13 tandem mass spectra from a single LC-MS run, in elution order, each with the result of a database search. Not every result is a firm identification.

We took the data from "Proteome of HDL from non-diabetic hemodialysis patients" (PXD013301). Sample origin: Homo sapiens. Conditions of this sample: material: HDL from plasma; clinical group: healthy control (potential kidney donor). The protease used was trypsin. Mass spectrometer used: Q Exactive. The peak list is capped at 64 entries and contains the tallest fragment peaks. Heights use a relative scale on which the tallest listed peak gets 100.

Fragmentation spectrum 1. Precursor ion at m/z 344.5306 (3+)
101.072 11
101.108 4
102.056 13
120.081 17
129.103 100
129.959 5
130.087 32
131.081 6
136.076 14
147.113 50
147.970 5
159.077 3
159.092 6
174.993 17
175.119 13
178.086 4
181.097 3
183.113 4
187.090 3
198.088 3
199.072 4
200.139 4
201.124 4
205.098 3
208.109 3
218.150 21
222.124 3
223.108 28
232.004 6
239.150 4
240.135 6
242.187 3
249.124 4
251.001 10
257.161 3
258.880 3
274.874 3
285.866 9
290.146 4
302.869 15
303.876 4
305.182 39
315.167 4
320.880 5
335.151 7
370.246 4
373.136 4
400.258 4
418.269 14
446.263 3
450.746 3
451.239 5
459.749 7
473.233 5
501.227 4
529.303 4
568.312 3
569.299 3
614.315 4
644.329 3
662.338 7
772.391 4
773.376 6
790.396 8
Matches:
#1 IKQS[Formyl]ELSAK (confidence 0.90)
Precursor neutral mass: 1030.570 Da | Order not shown by the fragments: S4-E5
Annotation:
m/z 147.113: y1
m/z 218.150: y2
m/z 305.182: y3
m/z 418.269: y4
m/z 662.338: y6
m/z 790.396: y7
m/z 459.749: y8²⁺
m/z 242.187: b2
m/z 370.246: b3
m/z 614.315: b5
m/z 129.103: y1-H2O
m/z 130.087: y1-NH3
m/z 200.139: y2-H2O
m/z 201.124: y2-NH3
m/z 400.258: y4-H2O
m/z 529.303: y5-H2O
m/z 644.329: y6-H2O
m/z 772.391: y7-H2O
m/z 773.376: y7-NH3
m/z 450.746: y8-H2O²⁺
m/z 451.239: y8-NH3²⁺
m/z 373.136: QS[Formyl]E internal
m/z 101.072: Q immonium
m/z 101.108: K immonium
m/z 102.056: E immonium

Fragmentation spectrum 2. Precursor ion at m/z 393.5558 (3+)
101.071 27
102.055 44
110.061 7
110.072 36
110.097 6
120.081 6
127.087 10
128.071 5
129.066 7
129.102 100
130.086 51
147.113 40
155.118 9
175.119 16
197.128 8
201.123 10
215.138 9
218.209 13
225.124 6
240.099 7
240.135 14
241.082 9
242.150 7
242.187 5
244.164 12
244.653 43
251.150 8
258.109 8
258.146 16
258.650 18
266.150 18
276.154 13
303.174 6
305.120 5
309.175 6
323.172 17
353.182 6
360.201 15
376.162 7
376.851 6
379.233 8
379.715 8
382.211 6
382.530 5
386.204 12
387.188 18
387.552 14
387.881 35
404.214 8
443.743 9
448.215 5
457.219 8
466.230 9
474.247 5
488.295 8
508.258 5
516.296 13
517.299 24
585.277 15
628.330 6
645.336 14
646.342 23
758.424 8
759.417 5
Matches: unidentified
Precursor neutral mass: 1177.646 Da

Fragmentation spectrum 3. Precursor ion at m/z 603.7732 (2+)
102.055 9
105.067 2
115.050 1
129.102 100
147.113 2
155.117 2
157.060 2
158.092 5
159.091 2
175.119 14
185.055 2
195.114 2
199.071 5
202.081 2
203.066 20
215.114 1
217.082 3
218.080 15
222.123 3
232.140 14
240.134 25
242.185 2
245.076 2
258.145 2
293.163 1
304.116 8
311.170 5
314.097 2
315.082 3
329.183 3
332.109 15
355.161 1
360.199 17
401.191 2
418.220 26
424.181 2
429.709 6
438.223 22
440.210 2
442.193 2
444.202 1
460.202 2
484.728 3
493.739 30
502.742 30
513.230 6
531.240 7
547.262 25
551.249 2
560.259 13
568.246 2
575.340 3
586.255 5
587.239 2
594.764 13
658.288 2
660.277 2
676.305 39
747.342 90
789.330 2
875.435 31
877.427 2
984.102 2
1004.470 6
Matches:
#1 SN[Deamidated]EKAEEWGR (confidence 0.99)
Precursor neutral mass: 1205.532 Da | Order not shown by the fragments: none
Annotation:
m/z 175.119: y1
m/z 232.140: y2
m/z 418.220: y3
m/z 547.262: y4
m/z 676.305: y5
m/z 747.342: y6
m/z 875.435: y7
m/z 438.223: y7²⁺
m/z 1004.470: y8
m/z 502.742: y8²⁺
m/z 560.259: y9²⁺
m/z 203.066: b2
m/z 332.109: b3
m/z 460.202: b4
m/z 531.240: b5
m/z 660.277: b6
m/z 789.330: b7
m/z 158.092: y1-NH3
m/z 215.114: y2-NH3
m/z 401.191: y3-NH3
m/z 658.288: y5-H2O
m/z 429.709: y7-NH3²⁺
m/z 493.739: y8-H2O²⁺
m/z 551.249: y9-H2O²⁺
m/z 185.055: b2-H2O
m/z 314.097: b3-H2O
m/z 315.082: b3-NH3
m/z 442.193: b4-H2O
m/z 513.230: b5-H2O
m/z 304.116: a3
m/z 594.764: p-H2O²⁺
m/z 217.082: N[Deamidated]E-CO internal
m/z 240.134: EK-H2O internal
m/z 245.076: N[Deamidated]E internal
m/z 258.145: EK internal
m/z 311.170: EKA-H2O internal
m/z 329.183: EKA internal
m/z 102.055: E immonium
m/z 159.091: W immonium

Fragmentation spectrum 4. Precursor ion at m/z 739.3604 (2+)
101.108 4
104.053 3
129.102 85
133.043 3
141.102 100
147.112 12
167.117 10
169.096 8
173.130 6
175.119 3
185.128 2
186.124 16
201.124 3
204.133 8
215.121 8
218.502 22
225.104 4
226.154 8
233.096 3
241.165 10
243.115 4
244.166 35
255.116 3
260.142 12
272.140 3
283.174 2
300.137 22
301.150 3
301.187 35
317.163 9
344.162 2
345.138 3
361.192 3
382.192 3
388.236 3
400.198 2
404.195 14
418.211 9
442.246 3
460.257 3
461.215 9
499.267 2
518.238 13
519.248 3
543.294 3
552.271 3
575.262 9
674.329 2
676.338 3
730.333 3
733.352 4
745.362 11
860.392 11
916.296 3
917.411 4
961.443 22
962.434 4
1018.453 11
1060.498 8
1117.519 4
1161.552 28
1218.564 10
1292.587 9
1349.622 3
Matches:
#1 [Carbamidomethyl]-KMTVTDQVNC[Carbamidomethyl]PK (confidence 0.70)
Precursor neutral mass: 1476.706 Da
Annotation:
m/z 147.112: y1
m/z 244.166: y2
m/z 404.195: y3
m/z 518.238: y4
m/z 745.362: y6
m/z 860.392: y7
m/z 961.443: y8
m/z 1060.498: y9
m/z 1161.552: y10
m/z 1292.587: y11
m/z 186.124: b1
m/z 317.163: b2
m/z 418.211: b3
m/z 733.352: b6
m/z 129.102: y1-H2O
m/z 226.154: y2-H2O
m/z 300.137: b2-NH3
m/z 400.198: b3-H2O
m/z 499.267: b4-H2O
m/z 345.138: TDQ internal
m/z 101.108: K immonium
m/z 104.053: M immonium
m/z 133.043: C(cam) immonium

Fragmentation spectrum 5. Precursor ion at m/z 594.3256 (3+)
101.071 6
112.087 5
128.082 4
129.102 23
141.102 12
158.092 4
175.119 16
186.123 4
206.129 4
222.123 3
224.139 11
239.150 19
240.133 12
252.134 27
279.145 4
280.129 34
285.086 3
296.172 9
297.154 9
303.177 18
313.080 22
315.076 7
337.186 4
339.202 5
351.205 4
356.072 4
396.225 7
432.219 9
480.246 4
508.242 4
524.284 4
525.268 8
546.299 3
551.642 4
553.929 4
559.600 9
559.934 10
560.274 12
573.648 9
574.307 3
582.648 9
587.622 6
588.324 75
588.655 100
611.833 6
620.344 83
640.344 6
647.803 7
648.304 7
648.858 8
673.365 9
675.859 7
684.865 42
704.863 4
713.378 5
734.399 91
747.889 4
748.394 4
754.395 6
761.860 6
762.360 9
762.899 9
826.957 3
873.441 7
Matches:
#1 QK[Carbamidomethyl]VEPLRAELQEGAR (confidence 0.70)
#2 [Carbamidomethyl]-QKVEPLRAELQEGAR (confidence 0.05)
Localization is not certain.
Precursor neutral mass: 1779.955 Da
Annotation (best match):
m/z 175.119: y1
m/z 303.177: y3
m/z 432.219: y4
m/z 560.274: y5
m/z 673.365: y6
m/z 337.186: y6²⁺
m/z 873.441: y8
m/z 620.344: y11²⁺
m/z 684.865: y12²⁺
m/z 734.399: y13²⁺
m/z 826.957: y14²⁺
m/z 551.642: y14³⁺
m/z 158.092: y1-NH3
m/z 611.833: y11-NH3²⁺
m/z 675.859: y12-H2O²⁺
m/z 296.172: b2-H2O
m/z 297.154: b2-NH3
m/z 396.225: b3-NH3
m/z 524.284: b4-H2O
m/z 525.268: b4-NH3
m/z 546.299: b9-NH3²⁺
m/z 101.071: a1
m/z 588.324: p-H2O³⁺
m/z 588.655: p-NH3³⁺
m/z 112.087: R-NH3 immonium

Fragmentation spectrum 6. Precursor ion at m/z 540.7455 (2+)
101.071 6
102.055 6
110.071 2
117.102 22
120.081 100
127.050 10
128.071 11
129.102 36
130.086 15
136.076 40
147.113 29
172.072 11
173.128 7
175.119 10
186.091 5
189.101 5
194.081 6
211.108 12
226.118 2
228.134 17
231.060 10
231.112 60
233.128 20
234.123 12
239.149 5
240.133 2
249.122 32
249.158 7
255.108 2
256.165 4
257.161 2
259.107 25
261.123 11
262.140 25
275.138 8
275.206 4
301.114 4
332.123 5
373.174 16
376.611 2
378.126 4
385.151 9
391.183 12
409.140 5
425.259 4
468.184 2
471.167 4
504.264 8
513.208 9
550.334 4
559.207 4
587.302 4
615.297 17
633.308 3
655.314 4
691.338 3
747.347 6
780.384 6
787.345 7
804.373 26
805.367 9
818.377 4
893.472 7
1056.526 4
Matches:
#1 EFGNT[Formyl]LEDK (confidence 0.90)
Precursor neutral mass: 1079.476 Da | Order not shown by the fragments: E1-F2
Annotation:
m/z 147.113: y1
m/z 262.140: y2
m/z 391.183: y3
m/z 504.264: y4
m/z 633.308: y5
m/z 747.347: y6
m/z 804.373: y7
m/z 129.102: y1-H2O
m/z 130.086: y1-NH3
m/z 373.174: y3-H2O
m/z 615.297: y5-H2O
m/z 787.345: y7-NH3
m/z 259.107: b2-H2O
m/z 102.055: a1
m/z 249.122: a2
m/z 172.072: GN internal
m/z 301.114: GNT[Formyl] internal
m/z 120.081: F immonium

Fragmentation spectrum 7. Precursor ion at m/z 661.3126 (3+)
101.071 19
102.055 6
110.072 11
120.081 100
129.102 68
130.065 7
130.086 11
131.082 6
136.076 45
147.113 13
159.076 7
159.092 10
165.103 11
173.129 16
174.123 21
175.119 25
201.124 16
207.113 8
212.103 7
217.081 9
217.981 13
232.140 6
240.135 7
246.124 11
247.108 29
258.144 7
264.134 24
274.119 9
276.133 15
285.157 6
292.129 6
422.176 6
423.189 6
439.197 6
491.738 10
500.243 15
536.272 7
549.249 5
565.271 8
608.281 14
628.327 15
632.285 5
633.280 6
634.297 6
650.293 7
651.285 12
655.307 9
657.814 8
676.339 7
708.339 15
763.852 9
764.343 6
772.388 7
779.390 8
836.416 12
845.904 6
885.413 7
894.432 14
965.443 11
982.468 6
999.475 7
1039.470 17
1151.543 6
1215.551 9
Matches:
#1 QYFQTVTDYGKDLM[Oxidation]EK (confidence 0.99)
Precursor neutral mass: 1980.916 Da | Order not shown by the fragments: Q1-Y2, T7-D8, K11-D12, M14-E15
Annotation:
m/z 147.113: y1
m/z 423.189: y3
m/z 536.272: y4
m/z 779.390: y6
m/z 836.416: y7
m/z 999.475: y8
m/z 500.243: y8²⁺
m/z 1215.551: y10
m/z 608.281: y10²⁺
m/z 657.814: y11²⁺
m/z 708.339: y12²⁺
m/z 845.904: y14²⁺
m/z 292.129: b2
m/z 439.197: b3
m/z 129.102: y1-H2O
m/z 130.086: y1-NH3
m/z 258.144: y2-H2O
m/z 676.339: y12-CH4SO²⁺
m/z 763.852: y13-NH3²⁺
m/z 274.119: b2-H2O
m/z 549.249: b4-H2O
m/z 650.293: b5-H2O
m/z 965.443: b8-H2O
m/z 101.071: a1
m/z 264.134: a2
m/z 655.307: p-H2O³⁺
m/z 173.129: TV-CO internal
m/z 201.124: TV internal
m/z 217.081: TD internal
m/z 276.133: FQ internal
m/z 102.055: E immonium
m/z 120.081: F immonium
m/z 136.076: Y immonium

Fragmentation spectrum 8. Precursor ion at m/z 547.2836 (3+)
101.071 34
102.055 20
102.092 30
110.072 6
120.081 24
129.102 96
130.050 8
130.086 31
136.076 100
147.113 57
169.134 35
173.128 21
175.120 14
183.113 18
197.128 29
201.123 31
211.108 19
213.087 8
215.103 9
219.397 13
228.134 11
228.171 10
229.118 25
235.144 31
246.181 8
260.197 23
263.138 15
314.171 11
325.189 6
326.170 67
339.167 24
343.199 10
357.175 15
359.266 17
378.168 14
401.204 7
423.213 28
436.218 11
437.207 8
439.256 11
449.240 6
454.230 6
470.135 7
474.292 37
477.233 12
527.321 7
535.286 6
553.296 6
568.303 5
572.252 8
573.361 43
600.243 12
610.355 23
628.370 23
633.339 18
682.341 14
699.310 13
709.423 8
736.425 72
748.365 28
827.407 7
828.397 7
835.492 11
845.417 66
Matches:
#1 EVQPVELPNC[Carbamidomethyl]N[Deamidated]LVK (confidence 0.55)
#2 EVQPVELPN[Deamidated]C[Carbamidomethyl]NLVK (confidence 0.45)
Localization is not certain.
Precursor neutral mass: 1638.829 Da
Annotation (best match):
m/z 147.113: y1
m/z 246.181: y2
m/z 359.266: y3
m/z 474.292: y4
m/z 748.365: y6
m/z 845.417: y7
m/z 423.213: y7²⁺
m/z 229.118: b2
m/z 357.175: b3
m/z 454.230: b4
m/z 553.296: b5
m/z 682.341: b6
m/z 129.102: y1-H2O
m/z 130.086: y1-NH3
m/z 228.171: y2-H2O
m/z 828.397: y7-NH3
m/z 211.108: b2-H2O
m/z 339.167: b3-H2O
m/z 436.218: b4-H2O
m/z 437.207: b4-NH3
m/z 535.286: b5-H2O
m/z 102.055: a1
m/z 201.123: a2
m/z 325.189: VQP internal
m/z 326.170: PVE internal
m/z 439.256: PVEL internal
m/z 600.243: PNC[Carbamidomethyl]N[Deamidated]L internal
m/z 699.310: PNC[Carbamidomethyl]N[Deamidated]LV internal
m/z 101.071: Q immonium

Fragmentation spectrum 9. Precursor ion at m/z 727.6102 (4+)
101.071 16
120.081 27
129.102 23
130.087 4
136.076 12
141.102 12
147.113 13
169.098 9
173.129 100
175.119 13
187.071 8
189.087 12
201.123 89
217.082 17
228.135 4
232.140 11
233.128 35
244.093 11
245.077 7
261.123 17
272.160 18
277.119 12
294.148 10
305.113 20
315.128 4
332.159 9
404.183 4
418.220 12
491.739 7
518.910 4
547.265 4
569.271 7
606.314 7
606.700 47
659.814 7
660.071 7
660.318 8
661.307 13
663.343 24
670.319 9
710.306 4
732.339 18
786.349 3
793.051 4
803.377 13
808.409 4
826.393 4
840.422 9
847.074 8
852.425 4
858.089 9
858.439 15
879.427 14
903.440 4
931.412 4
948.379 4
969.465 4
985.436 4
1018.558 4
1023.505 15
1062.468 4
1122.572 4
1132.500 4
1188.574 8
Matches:
#1 SLAPYAQDTQEKLN[Deamidated]HQLEGLTFQM[Oxidation]K (confidence 0.45)
#2 SLAPYAQ[Deamidated]DTQEKLNHQLEGLTFQM[Oxidation]K (confidence 0.15)
#3 SLAPYAQDTQEKLNHQ[Deamidated]LEGLTFQM[Oxidation]K (confidence 0.15)
#4 SLAPYAQDTQ[Deamidated]EKLNHQLEGLTFQM[Oxidation]K (confidence 0.10)
Localization is not certain.
Precursor neutral mass: 2906.412 Da
Annotation (best match):
m/z 147.113: y1
m/z 294.148: y2
m/z 569.271: y4
m/z 670.319: y5
m/z 840.422: y7
m/z 969.465: y8
m/z 1188.574: y20²⁺
m/z 847.074: y21³⁺
m/z 879.427: y22³⁺
m/z 201.123: b2
m/z 272.160: b3
m/z 129.102: y1-H2O
m/z 130.087: y1-NH3
m/z 277.119: y2-NH3
m/z 1018.558: y9-CH4SO
m/z 173.129: a2
m/z 141.102: AP-CO internal
m/z 169.098: AP internal
m/z 187.071: EG internal
m/z 189.087: DT-CO internal
m/z 217.082: DT internal
m/z 233.128: PY-CO internal
m/z 244.093: QD internal
m/z 261.123: PY internal
m/z 315.128: AQD internal
m/z 332.159: APY internal
m/z 101.071: Q immonium
m/z 120.081: F immonium
m/z 136.076: Y immonium

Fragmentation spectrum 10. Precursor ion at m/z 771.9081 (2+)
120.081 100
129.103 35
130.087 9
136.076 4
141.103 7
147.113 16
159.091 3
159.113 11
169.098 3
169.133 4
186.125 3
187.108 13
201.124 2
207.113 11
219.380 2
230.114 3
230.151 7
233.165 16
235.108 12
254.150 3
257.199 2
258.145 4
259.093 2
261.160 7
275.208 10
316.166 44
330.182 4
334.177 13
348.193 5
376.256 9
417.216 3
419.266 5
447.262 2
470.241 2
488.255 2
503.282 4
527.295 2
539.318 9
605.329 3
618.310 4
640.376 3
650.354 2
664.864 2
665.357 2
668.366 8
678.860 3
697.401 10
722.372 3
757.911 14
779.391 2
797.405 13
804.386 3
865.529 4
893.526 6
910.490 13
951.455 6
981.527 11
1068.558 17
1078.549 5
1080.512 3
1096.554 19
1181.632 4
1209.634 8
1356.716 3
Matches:
#1 VSFLS[Formyl]ALEEYTKK (confidence 0.90)
Precursor neutral mass: 1541.802 Da | Order not shown by the fragments: none
Annotation:
m/z 147.113: y1
m/z 275.208: y2
m/z 376.256: y3
m/z 539.318: y4
m/z 668.366: y5
m/z 797.405: y6
m/z 910.490: y7
m/z 981.527: y8
m/z 1096.554: y9
m/z 1209.634: y10
m/z 605.329: y10²⁺
m/z 1356.716: y11
m/z 678.860: y11²⁺
m/z 722.372: y12²⁺
m/z 187.108: b2
m/z 334.177: b3
m/z 447.262: b4
m/z 129.103: y1-H2O
m/z 130.087: y1-NH3
m/z 257.199: y2-H2O
m/z 650.354: y5-H2O
m/z 779.391: y6-H2O
m/z 1078.549: y9-H2O
m/z 169.098: b2-H2O
m/z 316.166: b3-H2O
m/z 159.113: a2
m/z 419.266: a4
m/z 207.113: SF-CO internal
m/z 230.151: TK internal
m/z 233.165: FL-CO internal
m/z 235.108: SF internal
m/z 259.093: EE internal
m/z 261.160: FL internal
m/z 330.182: SFL-H2O internal
m/z 348.193: SFL internal
m/z 120.081: F immonium
m/z 136.076: Y immonium

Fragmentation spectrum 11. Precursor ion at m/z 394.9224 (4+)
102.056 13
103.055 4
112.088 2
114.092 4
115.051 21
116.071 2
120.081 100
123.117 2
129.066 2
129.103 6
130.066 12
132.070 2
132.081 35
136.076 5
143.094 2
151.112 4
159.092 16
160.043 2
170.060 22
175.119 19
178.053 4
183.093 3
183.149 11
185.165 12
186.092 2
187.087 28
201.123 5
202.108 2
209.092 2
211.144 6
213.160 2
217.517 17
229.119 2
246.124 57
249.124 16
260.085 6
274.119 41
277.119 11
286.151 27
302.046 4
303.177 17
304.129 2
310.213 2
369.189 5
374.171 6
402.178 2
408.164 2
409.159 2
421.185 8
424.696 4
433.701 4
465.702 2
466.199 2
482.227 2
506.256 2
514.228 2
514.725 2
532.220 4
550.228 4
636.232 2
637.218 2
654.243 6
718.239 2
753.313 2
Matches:
#1 SWFEPLVEDM[Oxidation]QR with an aluminium ion in place of three protons (+23.958 Da); the site is not settled (confidence 0.90)
Precursor neutral mass: 1575.660 Da
Annotation:
m/z 175.119: y1
m/z 303.177: y2
m/z 718.239: y5
m/z 409.159: y6²⁺
m/z 465.702: y7²⁺
m/z 514.228: y8²⁺
m/z 274.119: b2
m/z 421.185: b3
m/z 550.228: b4
m/z 286.151: y2-NH3
m/z 654.243: y5-CH4SO
m/z 753.313: y6-CH4SO
m/z 433.701: y7-CH4SO²⁺
m/z 482.227: y8-CH4SO²⁺
m/z 532.220: b4-H2O
m/z 246.124: a2
m/z 183.149: PL-CO internal
m/z 185.165: LV-CO internal
m/z 201.123: VE-CO internal
m/z 211.144: PL internal
m/z 213.160: LV internal
m/z 229.119: VE internal
m/z 249.124: FE-CO internal
m/z 277.119: FE internal
m/z 310.213: PLV internal
m/z 374.171: FEP internal
m/z 102.056: E immonium
m/z 112.088: R-NH3 immonium
m/z 120.081: F immonium
m/z 159.092: W immonium
m/z 466.199: y7²⁺+i

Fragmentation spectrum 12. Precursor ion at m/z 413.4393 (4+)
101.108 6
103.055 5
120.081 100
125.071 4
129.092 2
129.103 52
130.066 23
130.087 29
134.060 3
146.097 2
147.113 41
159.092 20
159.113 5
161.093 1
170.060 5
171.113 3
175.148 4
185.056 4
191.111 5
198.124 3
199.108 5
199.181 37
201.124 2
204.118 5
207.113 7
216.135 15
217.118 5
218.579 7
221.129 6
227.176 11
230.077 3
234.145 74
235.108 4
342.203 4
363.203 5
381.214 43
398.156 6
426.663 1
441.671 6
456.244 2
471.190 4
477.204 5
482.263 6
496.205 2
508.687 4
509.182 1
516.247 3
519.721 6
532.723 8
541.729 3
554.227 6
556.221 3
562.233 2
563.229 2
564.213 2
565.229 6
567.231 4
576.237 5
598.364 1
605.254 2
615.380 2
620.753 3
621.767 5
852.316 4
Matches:
#1 KSSYM[Oxidation]QDSAIDSSSK with an M+1 precursor (confidence 0.35)
Precursor neutral mass: 1649.728 Da (M+1 peak)
Annotation:
m/z 147.113: y1
m/z 234.145: y2
m/z 161.093: y3²⁺
m/z 216.135: b2
m/z 621.767: b11²⁺
m/z 129.103: y1-H2O
m/z 130.087: y1-NH3
m/z 217.118: y2-NH3
m/z 198.124: b2-H2O
m/z 199.108: b2-NH3
m/z 101.108: a1

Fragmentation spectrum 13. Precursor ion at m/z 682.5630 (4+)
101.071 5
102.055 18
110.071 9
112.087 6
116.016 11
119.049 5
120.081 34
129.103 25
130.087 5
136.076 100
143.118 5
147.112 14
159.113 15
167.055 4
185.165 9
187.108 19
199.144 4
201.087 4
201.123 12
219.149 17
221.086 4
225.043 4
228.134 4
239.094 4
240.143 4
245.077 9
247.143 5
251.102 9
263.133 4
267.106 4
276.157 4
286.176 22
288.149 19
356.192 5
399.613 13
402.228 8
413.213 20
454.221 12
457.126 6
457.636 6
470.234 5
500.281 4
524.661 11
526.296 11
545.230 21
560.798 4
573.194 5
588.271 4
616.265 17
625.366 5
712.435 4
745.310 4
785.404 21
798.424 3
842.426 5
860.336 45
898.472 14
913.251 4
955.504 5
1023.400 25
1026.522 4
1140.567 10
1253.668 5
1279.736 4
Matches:
#1 RMPC[Carbamidomethyl]AEDYLSVVLNQLC[Carbamidomethyl]VLHEK and an iron(III) ion in place of three protons (+52.911 Da), position not fixed by the fragments (confidence 0.90)
Precursor neutral mass: 2726.223 Da
Annotation:
m/z 147.112: y1
m/z 276.157: y2
m/z 413.213: y3
m/z 526.296: y4
m/z 625.366: y5
m/z 785.404: y6
m/z 898.472: y7
m/z 1026.522: y8
m/z 1140.567: y9
m/z 1253.668: y10
m/z 288.149: b2
m/z 545.230: b4
m/z 616.265: b5
m/z 399.613: b6²⁺
m/z 913.251: b7
m/z 457.126: b7²⁺
m/z 129.103: y1-H2O
m/z 130.087: y1-NH3
m/z 588.271: a5
m/z 159.113: SV-CO internal
m/z 187.108: SV internal
m/z 199.144: VV internal
m/z 201.123: LS internal
m/z 228.134: LN internal
m/z 267.106: HE internal
m/z 286.176: SVV internal
m/z 356.192: LNQ internal
m/z 101.071: Q immonium
m/z 102.055: E immonium
m/z 110.071: H immonium
m/z 112.087: R-NH3 immonium
m/z 136.076: Y immonium